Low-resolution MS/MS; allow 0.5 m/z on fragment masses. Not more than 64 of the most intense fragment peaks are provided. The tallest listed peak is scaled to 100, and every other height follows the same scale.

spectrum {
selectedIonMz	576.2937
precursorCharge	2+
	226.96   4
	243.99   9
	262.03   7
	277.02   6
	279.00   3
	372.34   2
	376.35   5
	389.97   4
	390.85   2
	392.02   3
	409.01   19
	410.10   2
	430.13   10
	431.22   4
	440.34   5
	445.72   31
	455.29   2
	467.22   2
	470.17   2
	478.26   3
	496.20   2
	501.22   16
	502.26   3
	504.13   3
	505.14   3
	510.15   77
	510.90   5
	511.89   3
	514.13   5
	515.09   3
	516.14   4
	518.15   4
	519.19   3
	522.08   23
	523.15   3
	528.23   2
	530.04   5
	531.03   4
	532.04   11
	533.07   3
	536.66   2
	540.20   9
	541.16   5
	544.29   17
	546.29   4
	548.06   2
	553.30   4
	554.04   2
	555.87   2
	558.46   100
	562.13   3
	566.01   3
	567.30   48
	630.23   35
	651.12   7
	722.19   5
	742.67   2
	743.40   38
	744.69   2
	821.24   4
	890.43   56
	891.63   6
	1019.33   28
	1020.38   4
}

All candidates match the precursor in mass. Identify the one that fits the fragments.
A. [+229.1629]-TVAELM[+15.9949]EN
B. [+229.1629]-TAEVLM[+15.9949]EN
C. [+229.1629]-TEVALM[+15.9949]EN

A, sequence [+229.1629]-TVAELM[+15.9949]EN. How many b and y ions does each candidate match? 12 for A, 9 for B and 8 for C.

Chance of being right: 0.99
Peak identities: y2-H2O = 243.99, y2 = 262.03, y3-NH3 = 392.02, y3 = 409.01, y3 iso1 = 410.10, b2 = 430.13, b2 iso1 = 431.22, b3 = 501.22, b3 iso1 = 502.26, y4-H2O = 504.13, y4-NH3 = 505.14, y4 = 522.08, y4 iso1 = 523.15, p-H2O^2 = 567.30, b4 = 630.23, y5 = 651.12, y6 = 722.19, b5 = 743.40, y7 = 821.24, b6 = 890.43, b7 = 1019.33, b7 iso1 = 1020.38